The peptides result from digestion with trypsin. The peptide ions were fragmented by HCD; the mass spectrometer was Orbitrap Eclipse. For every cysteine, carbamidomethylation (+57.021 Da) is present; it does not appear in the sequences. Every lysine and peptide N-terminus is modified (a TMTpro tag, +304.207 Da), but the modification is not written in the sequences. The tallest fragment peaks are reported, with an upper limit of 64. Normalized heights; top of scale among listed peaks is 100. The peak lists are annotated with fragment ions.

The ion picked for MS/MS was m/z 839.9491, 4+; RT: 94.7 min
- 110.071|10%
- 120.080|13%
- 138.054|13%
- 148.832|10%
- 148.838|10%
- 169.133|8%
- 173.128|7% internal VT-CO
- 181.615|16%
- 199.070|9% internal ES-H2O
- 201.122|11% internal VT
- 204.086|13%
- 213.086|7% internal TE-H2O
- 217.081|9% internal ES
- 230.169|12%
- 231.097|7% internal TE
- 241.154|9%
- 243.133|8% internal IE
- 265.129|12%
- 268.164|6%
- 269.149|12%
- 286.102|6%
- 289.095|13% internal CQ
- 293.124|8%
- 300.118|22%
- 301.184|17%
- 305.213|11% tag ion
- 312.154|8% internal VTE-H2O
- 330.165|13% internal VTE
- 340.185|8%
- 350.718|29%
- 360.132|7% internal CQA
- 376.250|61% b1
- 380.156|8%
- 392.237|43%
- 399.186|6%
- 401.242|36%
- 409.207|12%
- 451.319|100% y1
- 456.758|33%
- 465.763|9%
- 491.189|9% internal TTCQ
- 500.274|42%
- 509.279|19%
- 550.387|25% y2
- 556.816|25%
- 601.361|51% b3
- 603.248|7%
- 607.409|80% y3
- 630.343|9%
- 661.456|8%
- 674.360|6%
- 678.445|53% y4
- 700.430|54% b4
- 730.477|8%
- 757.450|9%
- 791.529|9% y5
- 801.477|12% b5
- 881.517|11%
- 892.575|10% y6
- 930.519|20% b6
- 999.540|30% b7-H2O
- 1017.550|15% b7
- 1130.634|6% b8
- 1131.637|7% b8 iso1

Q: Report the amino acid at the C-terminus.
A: That is lysine (K).

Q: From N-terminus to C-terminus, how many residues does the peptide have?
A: 26 residues long.

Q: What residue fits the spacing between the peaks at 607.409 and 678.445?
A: Observed difference: 71.036. Matching residue: alanine (A). Residue mass: 71.037.

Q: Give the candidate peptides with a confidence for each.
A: APQVTESIESSELVTTCQAETLAGVK
Certainty: 99%

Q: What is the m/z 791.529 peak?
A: For m/z 791.529, the assignment is y5: the last 5 residues (LAGVK), charge 1+.

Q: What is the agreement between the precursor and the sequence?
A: The theoretical m/z is 839.9492, which gives an error of -0.1 ppm.